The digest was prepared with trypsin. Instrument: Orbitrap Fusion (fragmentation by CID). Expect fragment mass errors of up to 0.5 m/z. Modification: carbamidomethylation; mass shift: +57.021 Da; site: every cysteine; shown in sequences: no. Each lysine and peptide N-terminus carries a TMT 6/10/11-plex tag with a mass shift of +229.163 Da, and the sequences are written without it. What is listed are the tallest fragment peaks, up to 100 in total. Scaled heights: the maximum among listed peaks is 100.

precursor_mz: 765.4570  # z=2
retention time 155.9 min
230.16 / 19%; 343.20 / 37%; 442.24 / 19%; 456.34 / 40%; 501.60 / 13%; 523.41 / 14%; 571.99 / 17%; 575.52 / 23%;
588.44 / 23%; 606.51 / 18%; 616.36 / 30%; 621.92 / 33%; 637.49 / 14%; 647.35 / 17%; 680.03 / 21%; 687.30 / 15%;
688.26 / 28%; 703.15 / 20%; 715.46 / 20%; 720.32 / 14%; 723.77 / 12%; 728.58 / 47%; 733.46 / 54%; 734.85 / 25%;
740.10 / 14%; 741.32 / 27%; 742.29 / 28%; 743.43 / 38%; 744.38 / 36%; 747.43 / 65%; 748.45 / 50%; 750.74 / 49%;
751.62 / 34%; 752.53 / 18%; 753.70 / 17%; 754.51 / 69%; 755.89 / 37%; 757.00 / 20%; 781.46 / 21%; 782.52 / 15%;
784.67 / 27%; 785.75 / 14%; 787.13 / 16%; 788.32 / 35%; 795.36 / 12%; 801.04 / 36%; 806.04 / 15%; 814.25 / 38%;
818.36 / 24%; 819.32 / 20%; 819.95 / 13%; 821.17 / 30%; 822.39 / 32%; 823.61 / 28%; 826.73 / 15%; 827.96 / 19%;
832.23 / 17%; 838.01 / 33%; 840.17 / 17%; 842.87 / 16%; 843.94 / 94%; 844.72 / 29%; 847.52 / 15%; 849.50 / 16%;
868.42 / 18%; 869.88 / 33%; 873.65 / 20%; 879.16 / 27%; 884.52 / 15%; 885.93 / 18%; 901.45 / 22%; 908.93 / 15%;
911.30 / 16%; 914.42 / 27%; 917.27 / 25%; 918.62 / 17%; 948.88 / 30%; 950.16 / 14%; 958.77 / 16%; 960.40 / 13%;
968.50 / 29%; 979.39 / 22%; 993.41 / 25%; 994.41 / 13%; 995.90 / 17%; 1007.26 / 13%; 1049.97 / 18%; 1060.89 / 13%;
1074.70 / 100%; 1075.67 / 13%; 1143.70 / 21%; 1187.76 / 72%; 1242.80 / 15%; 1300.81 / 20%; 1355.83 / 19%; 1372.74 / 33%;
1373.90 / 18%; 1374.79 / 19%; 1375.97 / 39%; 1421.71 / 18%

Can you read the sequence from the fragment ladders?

From precursor m/z 765.4570 and charge 2+, the neutral mass comes to 1528.899 Da.

Here is the y series, read from the C-terminus and starting from water plus a proton (19.018):
y? 742.29: +723.27 = an open gap
y? 914.42: +172.13 = maybe A + T, or D + G; order not shown
y? 1074.70: +160.28 = C(+57.02)
y? 1187.76: +113.06 = L/I
From: last y ion; to: whole peptide (MH+); difference: 342.15 = L/I with the terminal +229.16

In the b series, reading runs from the N-terminus and begins at a proton (1.007):
b1 343.20: +342.19 = L/I with the terminal +229.16
b2 456.34: +113.14 = L/I
b3 616.36: +160.02 = C(+57.02)
b4 687.30: +70.94 = A
b5 788.32: +101.02 = T
b6 901.45: +113.13 = L/I
b8 1143.70: +242.25 = maybe E + L/I, or N + Q; order not shown
b9 1242.80: +99.10 = V
b10 1355.83: +113.03 = L/I
What is left from the last b ion to MH+ less water: 156.07 = R

Combined: LLCATL(242.25 Da)VLR. These steps give only the mass of each gap. Leu and Ile weigh the same, so both are written L.

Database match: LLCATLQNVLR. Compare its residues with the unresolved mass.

242.25 Da is QN, whose residues add up to 242.102.
The whole peptide comes to 1528.896 Da, against 1528.899 measured.

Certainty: firm, 99%
Assignments:
y6	742.29
y8	914.42
y9	1074.70
y10	1187.76
b1	343.20
b2	456.34
b3	616.36
b4	687.30
b5	788.32
b6	901.45
b8	1143.70
b9	1242.80
b10	1355.83
a3	588.44
y9 iso1	1075.67